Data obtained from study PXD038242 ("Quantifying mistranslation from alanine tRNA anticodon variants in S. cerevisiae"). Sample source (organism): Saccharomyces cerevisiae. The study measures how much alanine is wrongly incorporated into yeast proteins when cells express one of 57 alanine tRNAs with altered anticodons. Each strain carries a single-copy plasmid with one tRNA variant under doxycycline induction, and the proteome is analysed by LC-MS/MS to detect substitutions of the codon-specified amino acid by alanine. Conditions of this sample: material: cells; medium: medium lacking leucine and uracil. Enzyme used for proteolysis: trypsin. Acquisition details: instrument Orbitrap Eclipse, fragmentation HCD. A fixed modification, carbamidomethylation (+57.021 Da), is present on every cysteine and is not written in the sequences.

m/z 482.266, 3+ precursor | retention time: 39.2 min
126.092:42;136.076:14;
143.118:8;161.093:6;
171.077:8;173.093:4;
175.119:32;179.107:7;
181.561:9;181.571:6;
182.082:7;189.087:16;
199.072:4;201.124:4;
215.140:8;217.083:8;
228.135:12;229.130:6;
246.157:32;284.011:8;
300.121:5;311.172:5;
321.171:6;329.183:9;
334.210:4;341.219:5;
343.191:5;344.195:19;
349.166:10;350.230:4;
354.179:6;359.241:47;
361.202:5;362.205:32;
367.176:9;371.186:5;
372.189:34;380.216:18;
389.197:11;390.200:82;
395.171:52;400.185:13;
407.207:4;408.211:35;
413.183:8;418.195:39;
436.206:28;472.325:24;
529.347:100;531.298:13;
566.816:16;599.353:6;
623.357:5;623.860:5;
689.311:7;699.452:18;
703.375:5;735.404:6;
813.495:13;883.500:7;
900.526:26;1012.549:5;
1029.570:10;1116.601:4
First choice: GGITSESNK[Acetyl]GLIAR
Estimated confidence: 0.99
Formula: C60H105N19O22
Calculated mass: 1443.7682 Da
Explained intensity: 44%
Bonds covered: 11 of 13
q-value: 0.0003
From protein: Deadenylation-dependent mRNA-decapping factor PAT1 (PAT1, P25644)
Neutral mass: 1443.776 Da
Explained peaks: 175.119 [y1 +R], 246.157 [y2 +A], 359.241 [y3 +I], 472.325 [y4 +L], 529.347 [y5 +G], 699.452 [y6 +K[Acetyl]], 350.230 [y6(2+)], 813.495 [y7 +N], 900.526 [y8 +S], 1029.570 [y9 +E], 1116.601 [y10 +S], 228.135 [b3 +GGI], 329.183 [b4 +T], 229.130 [y2-NH3], 883.500 [y8-NH3], 1012.549 [y9-NH3], 311.172 [b4-H2O], 341.219 [K[Acetyl]GL internal], 354.179 [SNK[Acetyl]-H2O internal], 372.189 [SNK[Acetyl] internal], 126.092 [immonium K(ac)-NH3], 143.118 [immonium K(ac)]